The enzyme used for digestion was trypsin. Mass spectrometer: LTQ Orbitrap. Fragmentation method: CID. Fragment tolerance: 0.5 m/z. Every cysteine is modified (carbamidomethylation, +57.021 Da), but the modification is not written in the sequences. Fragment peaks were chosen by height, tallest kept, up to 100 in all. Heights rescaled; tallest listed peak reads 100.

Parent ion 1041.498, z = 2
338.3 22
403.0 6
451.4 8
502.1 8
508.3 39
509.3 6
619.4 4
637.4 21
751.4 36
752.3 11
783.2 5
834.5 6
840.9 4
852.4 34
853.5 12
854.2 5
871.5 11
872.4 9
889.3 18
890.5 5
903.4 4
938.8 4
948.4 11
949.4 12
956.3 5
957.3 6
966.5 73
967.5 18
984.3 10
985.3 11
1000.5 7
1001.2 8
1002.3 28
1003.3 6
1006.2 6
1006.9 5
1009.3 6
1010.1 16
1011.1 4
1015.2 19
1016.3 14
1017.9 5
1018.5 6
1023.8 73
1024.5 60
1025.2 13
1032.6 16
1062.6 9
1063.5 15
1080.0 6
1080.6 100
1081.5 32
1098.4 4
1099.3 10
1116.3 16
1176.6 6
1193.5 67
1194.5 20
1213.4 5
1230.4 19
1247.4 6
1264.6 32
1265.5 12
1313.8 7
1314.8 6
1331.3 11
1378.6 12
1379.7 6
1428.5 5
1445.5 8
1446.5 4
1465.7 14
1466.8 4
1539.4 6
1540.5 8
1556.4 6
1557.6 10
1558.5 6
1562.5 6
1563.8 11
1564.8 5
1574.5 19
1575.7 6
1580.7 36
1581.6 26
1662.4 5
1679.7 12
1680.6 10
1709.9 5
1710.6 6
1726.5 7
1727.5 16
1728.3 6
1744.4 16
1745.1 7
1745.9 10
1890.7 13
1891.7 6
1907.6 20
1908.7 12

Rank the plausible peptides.
  STDVVS[Formyl]SNALNNTNEGLYR: 85%
  STDVVSS[Formyl]NALNNTNEGLYR: 5%
Same sequence; the site is what is uncertain.

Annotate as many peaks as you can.
y2 = 338.3, b4 = 403.0, y3 = 451.4, b5 = 502.1, y4 = 508.3, y4 iso1 = 509.3, y5-H2O = 619.4, y5 = 637.4, y6 = 751.4, y6 iso1 = 752.3, y7-H2O = 834.5, y7 = 852.4, y7 iso1 = 853.5, b9 = 889.3, b9 iso1 = 890.5, y8-H2O = 948.4, y8-NH3 = 949.4, y8 = 966.5, y8 iso1 = 967.5, b10-H2O = 984.3, b10-NH3 = 985.3, b10 = 1002.3, b10 iso1 = 1003.3, prec-H2O²⁺ = 1032.6, y9-NH3 = 1063.5, y9 = 1080.6, y9 iso1 = 1081.5, b11-H2O = 1098.4, b11-NH3 = 1099.3, b11 = 1116.3, y10-NH3 = 1176.6, y10 = 1193.5, y10 iso1 = 1194.5, b12-NH3 = 1213.4, b12 = 1230.4, y11-NH3 = 1247.4, y11 = 1264.6, y11 iso1 = 1265.5, y12 = 1378.6, y12 iso1 = 1379.7, b14-NH3 = 1428.5, b14 = 1445.5, b14 iso1 = 1446.5, y13 = 1465.7, y13 iso1 = 1466.8, b15-NH3 = 1557.6, b15-NH3 iso1 = 1558.5, y14-H2O = 1562.5, b15 = 1574.5, y14 = 1580.7, y14 iso1 = 1581.6, y15 = 1679.7, y15 iso1 = 1680.6, b18-NH3 = 1890.7, b18-NH3 iso1 = 1891.7, b18 = 1907.6, b18 iso1 = 1908.7

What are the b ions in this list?
b4, b5, b9, b10, b11, b12, b14, b15 and b18.

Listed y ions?
y2, y3, y4, y5, y6, y7, y8, y9, y10, y11, y12, y13, y14 and y15.

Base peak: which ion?
The ion y9 accounts for m/z 1080.6: the last 9 residues (NNTNEGLYR), charge 1+.

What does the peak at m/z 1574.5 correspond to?
m/z 1574.5 is labelled b15, which refers to the first 15 residues (STDVVSSNALNNTNE), charge 1+.